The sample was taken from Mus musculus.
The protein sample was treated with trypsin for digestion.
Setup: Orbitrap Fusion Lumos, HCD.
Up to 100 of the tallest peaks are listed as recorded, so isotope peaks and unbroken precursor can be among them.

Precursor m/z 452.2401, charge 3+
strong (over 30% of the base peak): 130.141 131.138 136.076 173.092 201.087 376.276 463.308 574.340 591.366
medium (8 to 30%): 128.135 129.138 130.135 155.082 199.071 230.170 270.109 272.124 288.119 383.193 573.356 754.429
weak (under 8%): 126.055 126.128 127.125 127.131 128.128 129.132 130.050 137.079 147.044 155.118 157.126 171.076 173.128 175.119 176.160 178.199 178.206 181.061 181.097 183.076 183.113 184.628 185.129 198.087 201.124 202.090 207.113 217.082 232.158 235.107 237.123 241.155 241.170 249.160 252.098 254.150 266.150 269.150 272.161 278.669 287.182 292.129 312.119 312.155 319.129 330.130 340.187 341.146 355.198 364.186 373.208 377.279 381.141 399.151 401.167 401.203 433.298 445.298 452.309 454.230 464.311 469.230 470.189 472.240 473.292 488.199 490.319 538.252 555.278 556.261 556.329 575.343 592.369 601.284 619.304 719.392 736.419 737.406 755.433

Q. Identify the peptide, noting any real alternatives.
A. AEAESLYQSK[+229.1629] - 0.99

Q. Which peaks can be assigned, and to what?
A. 126.128 tag reporter, 127.125 tag reporter, 127.131 tag reporter, 128.128 tag reporter, 128.135 tag reporter, 129.132 tag reporter, 129.138 tag reporter, 130.135 tag reporter, 130.141 tag reporter, 131.138 tag reporter, 136.076 Y immonium, 137.079 Y immonium isotope, 173.092 a2, 173.128 SL-CO internal, 183.076 b2-H2O, 183.113 SL-H2O internal, 199.071 ES-H2O internal, 201.087 b2, 201.124 SL internal, 202.090 b2 isotope, 217.082 ES internal, 230.170 cleaved tag, 232.158 y2 2+, 270.109 AES-H2O internal, 272.124 b3, 287.182 y3-H2O 2+, 288.119 AES internal, 292.129 YQ internal, 312.119 EAE-H2O internal, 330.130 EAE internal, 364.186 SLY internal, 376.276 y1, 377.279 y1 isotope, 401.167 b4, 401.203 AESL internal, 445.298 y2-H2O, 463.308 y2, 464.311 y2 isotope, 470.189 b5-H2O, 488.199 b5, 573.356 y3-H2O, 574.340 y3-NH3, 575.343 y3-NH3 isotope, 591.366 y3, 592.369 y3 isotope, 601.284 b6, 736.419 y4-H2O, 737.406 y4-NH3, 754.429 y4, 755.433 y4 isotope

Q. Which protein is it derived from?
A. Keratin, type II cytoskeletal 1 (KRT1, P04264, Homo sapiens), residues 367 to 376.

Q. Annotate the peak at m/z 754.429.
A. The peak at m/z 754.429 comes from y4, that is, the last 4 residues (YQSK), charge 1+.